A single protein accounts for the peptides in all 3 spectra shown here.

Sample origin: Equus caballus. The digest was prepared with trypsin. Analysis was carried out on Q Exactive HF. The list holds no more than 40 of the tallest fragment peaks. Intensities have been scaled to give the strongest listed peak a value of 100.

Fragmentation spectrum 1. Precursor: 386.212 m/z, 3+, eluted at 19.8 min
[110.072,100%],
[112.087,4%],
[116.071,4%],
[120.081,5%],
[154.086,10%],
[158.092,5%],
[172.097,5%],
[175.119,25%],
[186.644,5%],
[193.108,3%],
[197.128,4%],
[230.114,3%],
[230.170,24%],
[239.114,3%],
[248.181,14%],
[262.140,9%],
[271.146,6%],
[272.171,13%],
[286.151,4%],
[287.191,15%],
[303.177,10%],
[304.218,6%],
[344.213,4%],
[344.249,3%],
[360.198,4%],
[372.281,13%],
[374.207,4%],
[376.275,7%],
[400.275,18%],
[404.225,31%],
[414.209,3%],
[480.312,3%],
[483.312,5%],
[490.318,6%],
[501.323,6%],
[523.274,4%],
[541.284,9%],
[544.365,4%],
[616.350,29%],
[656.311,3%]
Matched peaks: y1 +R 175.119, y2 +Q 303.177, y3 +T 404.225, y4 +H 541.284, y4++ 271.146, y5 +D 656.311, b1 +(tmt)-G 287.191, b2 +I 400.275, b3 +T 501.323, b4 +D 616.350, y1-NH3 158.092, y2-NH3 286.151, y4-H2O 523.274, y4-H2O++ 262.140, b3-H2O 483.312, a2 372.281, int(TQ) 230.114, int(HT) 239.114, immonium H 110.072, immonium R-NH3 112.087, whole tag 230.170
Sequences that fit:
  (tmt)-GITDHTQR (0.99)

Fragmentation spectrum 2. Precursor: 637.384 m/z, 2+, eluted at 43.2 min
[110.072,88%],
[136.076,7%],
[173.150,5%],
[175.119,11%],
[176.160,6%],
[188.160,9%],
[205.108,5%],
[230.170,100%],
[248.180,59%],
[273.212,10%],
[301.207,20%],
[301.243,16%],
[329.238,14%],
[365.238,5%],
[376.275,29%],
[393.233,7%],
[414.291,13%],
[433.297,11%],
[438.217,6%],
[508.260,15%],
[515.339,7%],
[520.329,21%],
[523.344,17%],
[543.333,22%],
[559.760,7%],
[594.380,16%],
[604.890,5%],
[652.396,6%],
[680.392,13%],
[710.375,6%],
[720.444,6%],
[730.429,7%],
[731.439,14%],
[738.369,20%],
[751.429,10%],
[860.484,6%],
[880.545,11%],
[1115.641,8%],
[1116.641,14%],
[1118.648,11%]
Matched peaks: y1 +K(tmt) 376.275, y2 +F 523.344, y3 +A 594.380, y4 +H 731.439, y5 +E 860.484, b1 +(tmt)-A 301.207, b2 +L 414.291, b3 +E 543.333, b4 +H 680.392, b5 +A 751.429, a1 273.212, a3 515.339, a4 652.396, immonium H 110.072, whole tag 230.170
Sequences that fit:
  (tmt)-ALEHAFK(tmt) (0.99)

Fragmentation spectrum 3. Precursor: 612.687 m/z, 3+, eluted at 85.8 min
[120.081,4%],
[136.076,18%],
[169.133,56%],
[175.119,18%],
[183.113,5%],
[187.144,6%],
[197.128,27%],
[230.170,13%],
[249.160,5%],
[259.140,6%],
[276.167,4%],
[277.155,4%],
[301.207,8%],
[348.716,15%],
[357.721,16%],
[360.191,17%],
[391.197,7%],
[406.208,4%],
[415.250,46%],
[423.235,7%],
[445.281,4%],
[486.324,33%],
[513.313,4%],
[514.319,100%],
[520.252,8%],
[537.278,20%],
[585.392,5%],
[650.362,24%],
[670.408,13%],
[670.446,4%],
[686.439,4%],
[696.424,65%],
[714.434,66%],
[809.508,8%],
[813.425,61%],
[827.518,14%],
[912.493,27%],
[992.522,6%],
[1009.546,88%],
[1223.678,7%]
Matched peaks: y1 +R 175.119, y2 +T 276.167, y3 +F 423.235, y4 +N 537.278, y5 +L 650.362, y6 +Y 813.425, y7 +V 912.493, y8 +P 1009.546, y10 +TL 1223.678, b1 +(tmt)-A 301.207, b2 +N 415.250, b3 +V 514.319, b5 +VT 714.434, b6 +L 827.518, y2-NH3 259.140, y3-NH3 406.208, y4-NH3 520.252, y8-NH3 992.522, b5-H2O 696.424, b6-H2O 809.508, a3 486.324, a5 686.439, int(PV-CO) 169.133, int(PV) 197.128, int(YL-CO) 249.160, int(YL) 277.155, int(PVY) 360.191, int(YLN) 391.197, immonium F 120.081, immonium Y 136.076, whole tag 230.170
Sequences that fit:
  (tmt)-ANVVTLPVYLNFTR (0.99)

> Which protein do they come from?
Cytoplasmic dynein 1 heavy chain 1 (DYNC1H1, A0A9L0TRH1).